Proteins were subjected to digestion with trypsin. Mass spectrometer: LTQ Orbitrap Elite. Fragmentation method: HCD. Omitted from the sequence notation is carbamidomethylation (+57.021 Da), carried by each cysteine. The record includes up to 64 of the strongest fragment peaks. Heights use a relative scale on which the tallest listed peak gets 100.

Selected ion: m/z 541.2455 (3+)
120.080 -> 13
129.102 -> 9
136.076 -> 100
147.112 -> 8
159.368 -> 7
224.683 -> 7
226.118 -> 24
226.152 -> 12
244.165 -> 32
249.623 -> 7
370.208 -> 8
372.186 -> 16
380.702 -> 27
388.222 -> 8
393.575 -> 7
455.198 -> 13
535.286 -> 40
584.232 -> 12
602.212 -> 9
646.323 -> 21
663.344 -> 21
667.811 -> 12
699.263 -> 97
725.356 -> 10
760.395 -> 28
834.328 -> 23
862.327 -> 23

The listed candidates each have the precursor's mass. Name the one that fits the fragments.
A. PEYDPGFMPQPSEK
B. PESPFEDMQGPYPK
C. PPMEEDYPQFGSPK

C, peptide PPMEEDYPQFGSPK.

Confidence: 99%
Ions assigned: 147.11 = y1, 244.17 = y2, 388.22 = y4, 535.29 = y5, 663.34 = y6, 760.40 = y7, 380.70 = y7^2+, 455.20 = b4, 584.23 = b5, 699.26 = b6, 862.33 = b7, 129.10 = y1-18, 226.15 = y2-18, 370.21 = y4-18, 646.32 = y6-17, 372.19 = y7-17^2+, 834.33 = a7, 226.12 = int. PQ, 602.21 = int. PMEED, 120.08 = F immonium, 136.08 = Y immonium